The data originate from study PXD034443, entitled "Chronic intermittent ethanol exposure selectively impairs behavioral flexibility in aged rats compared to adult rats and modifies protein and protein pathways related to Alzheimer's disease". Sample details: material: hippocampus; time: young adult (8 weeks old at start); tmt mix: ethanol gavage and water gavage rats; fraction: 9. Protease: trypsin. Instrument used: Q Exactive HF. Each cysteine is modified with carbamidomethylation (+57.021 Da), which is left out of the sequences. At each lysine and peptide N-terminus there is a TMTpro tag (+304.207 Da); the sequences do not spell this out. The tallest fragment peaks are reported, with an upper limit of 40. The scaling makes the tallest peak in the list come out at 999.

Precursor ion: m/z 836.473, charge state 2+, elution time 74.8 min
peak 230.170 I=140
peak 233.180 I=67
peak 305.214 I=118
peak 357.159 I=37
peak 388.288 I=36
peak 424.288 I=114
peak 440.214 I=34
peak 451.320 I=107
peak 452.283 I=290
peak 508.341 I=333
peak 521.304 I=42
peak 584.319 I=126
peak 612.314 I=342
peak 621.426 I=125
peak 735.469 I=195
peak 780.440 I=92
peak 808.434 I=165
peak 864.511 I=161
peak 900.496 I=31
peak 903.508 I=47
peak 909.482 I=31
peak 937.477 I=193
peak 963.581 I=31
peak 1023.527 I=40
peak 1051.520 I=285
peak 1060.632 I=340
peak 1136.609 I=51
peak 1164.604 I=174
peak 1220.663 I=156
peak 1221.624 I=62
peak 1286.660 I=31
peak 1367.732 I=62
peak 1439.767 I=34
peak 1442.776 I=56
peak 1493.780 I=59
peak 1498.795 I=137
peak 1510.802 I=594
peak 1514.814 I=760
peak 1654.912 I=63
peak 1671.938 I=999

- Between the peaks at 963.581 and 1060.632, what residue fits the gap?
  That is a gap of 97.051, so it matches proline (P) (residue mass 97.053).

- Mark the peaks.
  - 451.320: y_1 +K
- 508.341: y_2 +G
- 621.426: y_3 +I
- 735.469: y_4 +N
- 864.511: y_5 +E
- 963.581: y_6 +V
- 1060.632: y_7 +P
- 1220.663: y_8 +C
- 452.283: b_1 +F
- 612.314: b_2 +C
- 808.434: b_4 +PV
- 937.477: b_5 +E
- 1051.520: b_6 +N
- 1164.604: b_7 +I
- 1221.624: b_8 +G
- 424.288: a_1
- 584.319: a_2
- 780.440: a_4
- 909.482: a_5
- 1023.527: a_6
- 1136.609: a_7
- 1671.938: precursor
- 357.159: CPV internal
- 440.214: PVEN internal
- 305.214: intact tag

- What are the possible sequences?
  FCPVENIGK
Assignment confidence: near certain

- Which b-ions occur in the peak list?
  b1, b2, b4, b5, b6, b7 and b8.